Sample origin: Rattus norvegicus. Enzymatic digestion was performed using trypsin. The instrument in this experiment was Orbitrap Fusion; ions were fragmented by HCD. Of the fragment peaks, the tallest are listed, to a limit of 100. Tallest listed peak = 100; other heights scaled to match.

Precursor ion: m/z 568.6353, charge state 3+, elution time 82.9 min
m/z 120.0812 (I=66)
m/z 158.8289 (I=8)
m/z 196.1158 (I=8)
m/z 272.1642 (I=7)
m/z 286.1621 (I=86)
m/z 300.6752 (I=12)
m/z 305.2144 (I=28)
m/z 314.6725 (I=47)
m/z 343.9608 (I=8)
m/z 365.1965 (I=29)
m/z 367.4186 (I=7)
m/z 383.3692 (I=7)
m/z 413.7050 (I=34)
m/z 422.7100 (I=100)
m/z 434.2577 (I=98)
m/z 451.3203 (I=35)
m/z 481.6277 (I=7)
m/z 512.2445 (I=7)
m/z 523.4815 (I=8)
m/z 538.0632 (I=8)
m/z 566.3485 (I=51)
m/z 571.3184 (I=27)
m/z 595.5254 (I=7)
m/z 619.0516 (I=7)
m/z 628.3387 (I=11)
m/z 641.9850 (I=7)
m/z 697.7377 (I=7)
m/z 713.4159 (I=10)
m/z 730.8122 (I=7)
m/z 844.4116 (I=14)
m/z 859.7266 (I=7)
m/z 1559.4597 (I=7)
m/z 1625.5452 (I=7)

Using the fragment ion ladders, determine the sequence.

Neutral mass 1702.884 Da (precursor m/z 568.6353, 3+).

y ions, from the C-terminus, starting at water plus a proton (19.018):
y1 451.3203: +432.3025 = K(+304.21)
y2 566.3485: +115.0282 = D
y3 713.4159: +147.0674 = F
How far from the last y ion to MH+? 990.48 = residues left unassigned

b series read N-terminus first; origin at a proton (1.007):
b1 434.2577: +433.2504 = E with the terminal +304.21
b2 571.3184: +137.0607 = H
b3 628.3387: +57.0203 = G
b5 844.4116: +216.0729 = perhaps D + T, or E + S (order unknown)

The complement of y 713.4159 lies 147.07 from b 844.4116: F

That gives [TMTpro]-EHG<gap 216.0729>FFDK[TMTpro]; these steps do not settle the rest.

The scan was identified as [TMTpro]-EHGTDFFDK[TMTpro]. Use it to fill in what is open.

216.0729 Da is TD, whose residues add up to 216.075.
Whole peptide: calculated 1702.881 Da, measured 1702.884.

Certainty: almost certain
Annotated peaks: imm(F) (120.0812); b2^2 (286.1621); intact tag (305.2144); b3^2 (314.6725); b4^2 (365.1965); b5-H2O^2 (413.7050); b5^2 (422.7100); b1 (434.2577); y1 (451.3203); y2 (566.3485); b2 (571.3184); b3 (628.3387); y3 (713.4159); b5 (844.4116)